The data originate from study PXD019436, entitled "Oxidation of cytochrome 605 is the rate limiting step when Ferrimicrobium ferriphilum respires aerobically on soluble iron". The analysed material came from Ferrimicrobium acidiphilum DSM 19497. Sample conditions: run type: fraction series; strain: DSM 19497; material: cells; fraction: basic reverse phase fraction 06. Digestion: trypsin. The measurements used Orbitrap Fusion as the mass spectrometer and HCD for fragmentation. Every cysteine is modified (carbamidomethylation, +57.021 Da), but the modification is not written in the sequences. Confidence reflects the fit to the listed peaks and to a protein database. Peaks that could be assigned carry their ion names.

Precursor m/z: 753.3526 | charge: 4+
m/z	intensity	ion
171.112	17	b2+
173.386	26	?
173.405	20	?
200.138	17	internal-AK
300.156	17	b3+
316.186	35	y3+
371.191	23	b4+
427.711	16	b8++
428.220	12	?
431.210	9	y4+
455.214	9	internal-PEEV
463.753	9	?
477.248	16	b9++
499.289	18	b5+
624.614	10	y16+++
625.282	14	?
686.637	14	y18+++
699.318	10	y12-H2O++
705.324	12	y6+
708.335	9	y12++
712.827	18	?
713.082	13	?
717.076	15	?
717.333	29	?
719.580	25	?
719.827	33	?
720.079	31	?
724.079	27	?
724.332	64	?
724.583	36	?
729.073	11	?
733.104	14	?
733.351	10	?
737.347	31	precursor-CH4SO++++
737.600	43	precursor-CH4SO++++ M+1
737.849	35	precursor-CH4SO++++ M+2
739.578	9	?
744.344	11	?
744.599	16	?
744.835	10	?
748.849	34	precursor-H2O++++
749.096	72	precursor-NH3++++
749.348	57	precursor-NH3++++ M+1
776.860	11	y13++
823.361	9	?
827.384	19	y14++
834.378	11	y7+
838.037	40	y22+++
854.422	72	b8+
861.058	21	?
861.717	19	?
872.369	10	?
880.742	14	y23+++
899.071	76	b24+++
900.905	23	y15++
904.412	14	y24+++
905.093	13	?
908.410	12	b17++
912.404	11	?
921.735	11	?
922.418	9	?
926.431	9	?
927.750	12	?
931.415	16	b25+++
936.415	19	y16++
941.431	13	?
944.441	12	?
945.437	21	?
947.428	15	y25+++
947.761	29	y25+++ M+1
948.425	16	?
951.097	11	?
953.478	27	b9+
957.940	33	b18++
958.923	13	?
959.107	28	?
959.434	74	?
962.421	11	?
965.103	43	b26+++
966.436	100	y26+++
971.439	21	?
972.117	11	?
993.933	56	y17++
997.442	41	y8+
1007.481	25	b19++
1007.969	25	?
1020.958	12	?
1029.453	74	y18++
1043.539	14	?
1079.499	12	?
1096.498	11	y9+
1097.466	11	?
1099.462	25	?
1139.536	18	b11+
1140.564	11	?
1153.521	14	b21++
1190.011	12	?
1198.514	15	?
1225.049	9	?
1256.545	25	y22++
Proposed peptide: LGEAKPEEVADAM[Oxidation]THYGVVYEHHDPTV [very strong, 99%]
Chemical formula: C132H196N34O45S
Precursor mass error: -0.1 ppm
Matched intensity: 58%
Species: Ferrimicrobium acidiphilum
Precursor neutral mass: 3009.381 Da
Stretches of unproven order: P6-E8, Y16-G17